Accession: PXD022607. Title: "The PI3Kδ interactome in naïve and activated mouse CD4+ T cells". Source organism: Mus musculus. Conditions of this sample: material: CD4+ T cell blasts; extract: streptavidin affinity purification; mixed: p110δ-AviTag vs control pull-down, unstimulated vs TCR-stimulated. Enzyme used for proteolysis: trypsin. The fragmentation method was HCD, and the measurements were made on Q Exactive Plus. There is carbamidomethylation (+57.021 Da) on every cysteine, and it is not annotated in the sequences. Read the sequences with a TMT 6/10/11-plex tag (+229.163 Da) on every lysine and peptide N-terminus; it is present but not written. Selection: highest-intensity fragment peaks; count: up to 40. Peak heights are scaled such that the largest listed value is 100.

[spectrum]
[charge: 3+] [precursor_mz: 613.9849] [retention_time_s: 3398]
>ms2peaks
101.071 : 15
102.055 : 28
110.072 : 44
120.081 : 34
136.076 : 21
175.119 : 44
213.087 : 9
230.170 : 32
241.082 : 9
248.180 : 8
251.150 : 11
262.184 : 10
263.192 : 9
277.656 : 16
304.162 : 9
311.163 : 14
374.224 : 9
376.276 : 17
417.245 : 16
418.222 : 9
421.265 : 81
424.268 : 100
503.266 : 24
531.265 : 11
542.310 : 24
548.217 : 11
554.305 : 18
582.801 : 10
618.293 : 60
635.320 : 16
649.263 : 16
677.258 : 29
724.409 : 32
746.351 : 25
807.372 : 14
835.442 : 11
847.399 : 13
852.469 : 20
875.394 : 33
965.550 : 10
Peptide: GSEDQELQGLHLER [99%]
Chemical formula: C74[13C]4H127N22[15N]O28
Calculated mass: 1838.9325 Da
Explained intensity: 52%
Bond coverage: 11 of 13
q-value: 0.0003
Protein: Unconventional myosin-Ig (Myo1g, Q5SUA5)
Position in protein: 216-229
Species: Mus musculus
Neutral mass: 1838.933 Da
Order not shown by the fragments: G1-S2, G9-L10
Peaks accounted for:
immonium Q: 101.071
immonium E: 102.055
immonium H: 110.072
y1: 175.119
whole tag: 230.170
internal LH: 251.150
y4²⁺: 277.656
y2: 304.162
b2: 374.224
y3: 417.245
y7-NH3²⁺: 418.222
b3: 503.266
y4: 554.305
b4: 618.293
y6: 724.409
b5: 746.351
y7-NH3: 835.442
a6: 847.399
y7: 852.469
b6: 875.394
y8: 965.550